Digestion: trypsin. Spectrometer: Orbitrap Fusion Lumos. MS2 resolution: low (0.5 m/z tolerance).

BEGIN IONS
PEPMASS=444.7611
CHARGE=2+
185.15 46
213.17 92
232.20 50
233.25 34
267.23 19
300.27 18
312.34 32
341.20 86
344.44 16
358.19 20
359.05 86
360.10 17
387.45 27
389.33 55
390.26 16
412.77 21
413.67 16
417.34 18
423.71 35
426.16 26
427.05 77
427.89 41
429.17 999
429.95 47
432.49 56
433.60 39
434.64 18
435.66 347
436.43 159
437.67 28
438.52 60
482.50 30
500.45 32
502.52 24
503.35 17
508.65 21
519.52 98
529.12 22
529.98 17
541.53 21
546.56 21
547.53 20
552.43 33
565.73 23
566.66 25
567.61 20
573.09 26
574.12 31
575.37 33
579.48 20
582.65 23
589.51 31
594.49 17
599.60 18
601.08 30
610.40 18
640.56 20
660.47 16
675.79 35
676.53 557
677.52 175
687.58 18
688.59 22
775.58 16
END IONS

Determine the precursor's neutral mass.
887.508 Da, calculated as (m/z − 1.00728) × 2.

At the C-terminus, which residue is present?
R (arginine).

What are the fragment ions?
389.33	y3 +VDR
502.52	y4 +I
589.51	y5 +S
676.53	y6 +S
213.17	b2 +IV
387.45	b4 +SS
500.45	b5 +I
482.50	b5-18
435.66	parent-18^2
390.26	y3 iso1
677.52	y6 iso1

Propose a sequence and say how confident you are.
IVSSIVDR
Posterior probability: 0.99
Alternatives: n/a

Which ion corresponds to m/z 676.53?
Assignment for m/z 676.53: y6, i.e. the last 6 residues (SSIVDR), charge 1+.

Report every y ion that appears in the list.
y3, y4, y5 and y6.

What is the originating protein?
ATP-dependent 6-phosphofructokinase (PFK, D8S2A8), residues 176 to 183.